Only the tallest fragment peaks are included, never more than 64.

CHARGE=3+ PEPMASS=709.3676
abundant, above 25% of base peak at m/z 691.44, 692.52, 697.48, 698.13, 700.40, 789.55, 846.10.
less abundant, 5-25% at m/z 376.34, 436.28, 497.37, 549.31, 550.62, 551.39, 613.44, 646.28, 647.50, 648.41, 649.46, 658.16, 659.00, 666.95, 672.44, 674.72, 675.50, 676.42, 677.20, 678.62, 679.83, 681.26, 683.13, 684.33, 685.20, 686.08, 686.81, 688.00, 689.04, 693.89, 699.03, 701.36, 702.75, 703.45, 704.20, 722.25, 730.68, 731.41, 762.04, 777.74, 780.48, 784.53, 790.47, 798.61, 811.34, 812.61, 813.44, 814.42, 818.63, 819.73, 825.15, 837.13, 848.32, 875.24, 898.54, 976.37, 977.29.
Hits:
#1 (+229.16)-APVWNSDTQSYVLNFR | 90%
Formula: C94[13C]4H145N24[15N]O28
Calculated monoisotopic mass: 2125.0795 Da
Protein match: Tubby-related protein 3 (TULP3, O75386)
Protein's organism: Homo sapiens
Stretches of unproven order: A1-V3, N5-Q9, N14-R16
Fragment matches: 436.28 is y3, 497.37 is b3, 549.31 is y4, 648.41 is y5, 722.25 is y12^2, 780.48 is b12-H2O^2 or b5-NH3, 789.55 is b12^2, 811.34 is y6, 846.10 is b13^2, 898.54 is y7

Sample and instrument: The sample material stems from Homo sapiens. Conditions of this sample: material: GFP-trap pulldown from cultured cells; treatment: GFP-trap pull-down; method: TMT 10plex, high-pH fractionated, SPS-MS3, Proteome Discoverer result file. Protease for the digest: trypsin. Fragmentation type: CID. Low-resolution MS/MS; allow 0.5 m/z on fragment masses.